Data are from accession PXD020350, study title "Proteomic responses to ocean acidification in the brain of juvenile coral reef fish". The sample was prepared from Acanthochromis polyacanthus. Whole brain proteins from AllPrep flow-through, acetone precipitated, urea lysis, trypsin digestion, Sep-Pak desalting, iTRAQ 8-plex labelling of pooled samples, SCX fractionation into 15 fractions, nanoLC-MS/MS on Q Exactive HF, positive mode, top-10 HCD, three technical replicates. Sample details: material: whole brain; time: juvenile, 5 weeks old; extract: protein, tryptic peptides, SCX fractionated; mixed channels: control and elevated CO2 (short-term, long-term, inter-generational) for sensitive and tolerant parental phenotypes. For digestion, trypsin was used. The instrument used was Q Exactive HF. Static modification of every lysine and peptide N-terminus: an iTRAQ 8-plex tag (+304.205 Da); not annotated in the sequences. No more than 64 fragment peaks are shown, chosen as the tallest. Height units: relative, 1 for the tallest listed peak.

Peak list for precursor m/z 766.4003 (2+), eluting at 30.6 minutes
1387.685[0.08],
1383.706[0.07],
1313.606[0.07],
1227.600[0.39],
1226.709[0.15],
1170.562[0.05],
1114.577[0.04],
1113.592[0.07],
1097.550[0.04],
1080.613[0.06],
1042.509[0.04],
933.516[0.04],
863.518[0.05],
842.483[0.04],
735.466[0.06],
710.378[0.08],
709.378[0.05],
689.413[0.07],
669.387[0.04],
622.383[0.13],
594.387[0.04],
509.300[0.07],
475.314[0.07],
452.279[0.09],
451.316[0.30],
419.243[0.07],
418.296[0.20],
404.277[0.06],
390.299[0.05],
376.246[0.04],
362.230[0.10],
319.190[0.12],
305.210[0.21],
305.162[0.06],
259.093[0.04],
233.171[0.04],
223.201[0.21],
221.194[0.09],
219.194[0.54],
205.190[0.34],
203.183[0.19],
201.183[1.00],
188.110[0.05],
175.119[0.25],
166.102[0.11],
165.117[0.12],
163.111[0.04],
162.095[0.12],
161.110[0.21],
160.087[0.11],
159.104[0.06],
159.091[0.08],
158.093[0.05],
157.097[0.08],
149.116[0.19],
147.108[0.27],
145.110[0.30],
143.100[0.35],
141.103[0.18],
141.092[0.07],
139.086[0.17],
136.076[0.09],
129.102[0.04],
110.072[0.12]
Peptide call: GGAGYWNSLFR
Reliability: 0.90
Calculated mass: 1530.7886 Da; Precursor error: -1.7 ppm; Observed mass: 1530.786 Da; Residues whose order the peaks leave open: G2-A3, G4-Y5, W6-S8, L9-F10
Ions assigned:
1387.685[0.08] <unassigned>,
1383.706[0.07] <unassigned>,
1313.606[0.07] <unassigned>,
1227.600[0.39] <unassigned>,
1226.709[0.15] <unassigned>,
1170.562[0.05] <y10>,
1114.577[0.04] <unassigned>,
1113.592[0.07] <unassigned>,
1097.550[0.04] <b8>,
1080.613[0.06] <unassigned>,
1042.509[0.04] <y8>,
933.516[0.04] <unassigned>,
863.518[0.05] <unassigned>,
842.483[0.04] <unassigned>,
735.466[0.06] <unassigned>,
710.378[0.08] <b5>,
709.378[0.05] <unassigned>,
689.413[0.07] <unassigned>,
669.387[0.04] <unassigned>,
622.383[0.13] <unassigned>,
594.387[0.04] <unassigned>,
509.300[0.07] <unassigned>,
475.314[0.07] <unassigned>,
452.279[0.09] <unassigned>,
451.316[0.30] <unassigned>,
419.243[0.07] <unassigned>,
418.296[0.20] <unassigned>,
404.277[0.06] <unassigned>,
390.299[0.05] <unassigned>,
376.246[0.04] <unassigned>,
362.230[0.10] <b1>,
319.190[0.12] <unassigned>,
305.210[0.21] <cleaved tag>,
305.162[0.06] <y2-NH3>,
259.093[0.04] <unassigned>,
233.171[0.04] <unassigned>,
223.201[0.21] <unassigned>,
221.194[0.09] <unassigned>,
219.194[0.54] <unassigned>,
205.190[0.34] <unassigned>,
203.183[0.19] <unassigned>,
201.183[1.00] <unassigned>,
188.110[0.05] <unassigned>,
175.119[0.25] <y1>,
166.102[0.11] <unassigned>,
165.117[0.12] <unassigned>,
163.111[0.04] <unassigned>,
162.095[0.12] <unassigned>,
161.110[0.21] <unassigned>,
160.087[0.11] <unassigned>,
159.104[0.06] <unassigned>,
159.091[0.08] <immonium W>,
158.093[0.05] <y1-NH3>,
157.097[0.08] <unassigned>,
149.116[0.19] <unassigned>,
147.108[0.27] <unassigned>,
145.110[0.30] <unassigned>,
143.100[0.35] <unassigned>,
141.103[0.18] <unassigned>,
141.092[0.07] <unassigned>,
139.086[0.17] <unassigned>,
136.076[0.09] <immonium Y>,
129.102[0.04] <unassigned>,
110.072[0.12] <unassigned>